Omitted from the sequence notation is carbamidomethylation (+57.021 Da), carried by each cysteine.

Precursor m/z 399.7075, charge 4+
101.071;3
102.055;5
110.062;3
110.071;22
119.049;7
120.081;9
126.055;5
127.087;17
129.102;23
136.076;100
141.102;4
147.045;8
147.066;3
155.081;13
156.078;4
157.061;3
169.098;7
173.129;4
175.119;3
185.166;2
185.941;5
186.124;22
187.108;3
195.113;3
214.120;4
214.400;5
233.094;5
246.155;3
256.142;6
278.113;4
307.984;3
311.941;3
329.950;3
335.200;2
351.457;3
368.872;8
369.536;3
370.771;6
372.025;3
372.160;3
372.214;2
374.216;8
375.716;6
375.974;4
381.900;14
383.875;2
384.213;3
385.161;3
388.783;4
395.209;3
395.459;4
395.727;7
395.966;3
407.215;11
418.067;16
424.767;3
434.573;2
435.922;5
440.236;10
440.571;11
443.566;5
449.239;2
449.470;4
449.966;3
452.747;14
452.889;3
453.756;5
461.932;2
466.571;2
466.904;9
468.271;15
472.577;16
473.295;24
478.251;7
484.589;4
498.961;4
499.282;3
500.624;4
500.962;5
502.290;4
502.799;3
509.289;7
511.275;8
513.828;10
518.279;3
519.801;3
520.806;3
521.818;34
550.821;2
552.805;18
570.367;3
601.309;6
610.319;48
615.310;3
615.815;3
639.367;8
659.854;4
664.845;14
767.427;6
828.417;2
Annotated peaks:
ion	m/z
y2 +RA	246.155
y3 +Q	374.216
y4 +H	511.275
y4²⁺	256.142
y5 +K	639.367
y6 +Q	767.427
y6²⁺	384.213
y7²⁺ +H	452.747
y8²⁺ +L	509.289
y9²⁺ +S	552.805
y9³⁺	368.872
y10²⁺ +D	610.319
y10³⁺	407.215
y11²⁺ +V	659.854
y11³⁺	440.236
y12³⁺ +N	478.251
b2 +YN	278.113
y10-H2O²⁺	601.309
imm(Q)	101.071
imm(H)	110.071
imm(Y)	136.076
y11³⁺ 13C	440.571
Proposed peptide: YNVDSLHQKHQRA, 0.99
Formula: C68H106N24O21
Calculated monoisotopic mass: 1594.7964 Da
Mass error: +2.8 ppm
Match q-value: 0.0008
Source protein: Disintegrin and metalloproteinase domain-containing protein 10 (ADAM10, O14672)
Taxon: Homo sapiens
Precursor neutral mass: 1594.801 Da
Stretches of unproven order: R12-A13

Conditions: Sample: Homo sapiens. Digestion: none; peptides measured without protease treatment. The instrument used was Orbitrap Exploris 480.